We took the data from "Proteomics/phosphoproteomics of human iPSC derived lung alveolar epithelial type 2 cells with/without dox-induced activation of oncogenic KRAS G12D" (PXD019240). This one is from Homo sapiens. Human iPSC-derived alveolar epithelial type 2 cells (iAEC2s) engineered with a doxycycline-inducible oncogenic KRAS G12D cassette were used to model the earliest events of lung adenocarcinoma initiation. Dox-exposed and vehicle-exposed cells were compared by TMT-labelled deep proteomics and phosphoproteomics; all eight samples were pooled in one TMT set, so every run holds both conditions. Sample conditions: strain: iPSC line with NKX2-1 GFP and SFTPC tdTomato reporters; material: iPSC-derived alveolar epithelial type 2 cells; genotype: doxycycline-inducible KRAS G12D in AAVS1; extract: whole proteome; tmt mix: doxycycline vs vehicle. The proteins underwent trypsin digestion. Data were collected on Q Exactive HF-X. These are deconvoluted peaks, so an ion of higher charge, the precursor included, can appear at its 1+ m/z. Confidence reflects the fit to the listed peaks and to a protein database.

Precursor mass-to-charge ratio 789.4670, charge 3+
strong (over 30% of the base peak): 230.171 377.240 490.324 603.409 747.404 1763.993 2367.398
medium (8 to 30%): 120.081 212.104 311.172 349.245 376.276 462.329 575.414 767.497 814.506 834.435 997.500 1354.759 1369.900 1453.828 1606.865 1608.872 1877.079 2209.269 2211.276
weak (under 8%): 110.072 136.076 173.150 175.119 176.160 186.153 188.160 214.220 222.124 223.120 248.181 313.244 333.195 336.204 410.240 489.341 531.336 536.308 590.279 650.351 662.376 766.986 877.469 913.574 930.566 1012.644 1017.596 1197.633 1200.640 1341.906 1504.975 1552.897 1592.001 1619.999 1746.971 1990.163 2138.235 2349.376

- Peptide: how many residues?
  Number of residues: 14.

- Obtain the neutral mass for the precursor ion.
  Multiplying (m/z − 1.00728) by 3 gives a neutral mass of 2365.379 Da.

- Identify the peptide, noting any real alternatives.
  {"[TMT6plex]-FIIPNVVK[TMT6plex]YSPNC[Carbamidomethyl]K[TMT6plex]": "99%"}

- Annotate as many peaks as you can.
  - y1, 376.276
- y2, 536.308
- y3, 650.351
- y4, 747.404
- y5, 834.435
- y6, 997.500
- y7, 1354.759
- y8, 1453.828
- y9, 1552.897
- y11, 1763.993
- y12, 1877.079
- y13, 1990.163
- b1, 377.240
- b2, 490.324
- b3, 603.409
- b5, 814.506
- b6, 913.574
- b7, 1012.644
- b8, 1369.900
- b9^2, 766.986
- b10, 1619.999
- y11-NH3, 1746.971
- a1, 349.245
- a2, 462.329
- a3, 575.414
- a8, 1341.906
- a10, 1592.001
- int PN, 212.104
- int PNV, 311.172
- int PNVV, 410.240
- int PNVVK[TMT6plex], 767.497
- int PNVVK[TMT6plex]Y, 930.566
- Imm-F, 120.081
- Imm-Y, 136.076
- tag ion, 230.171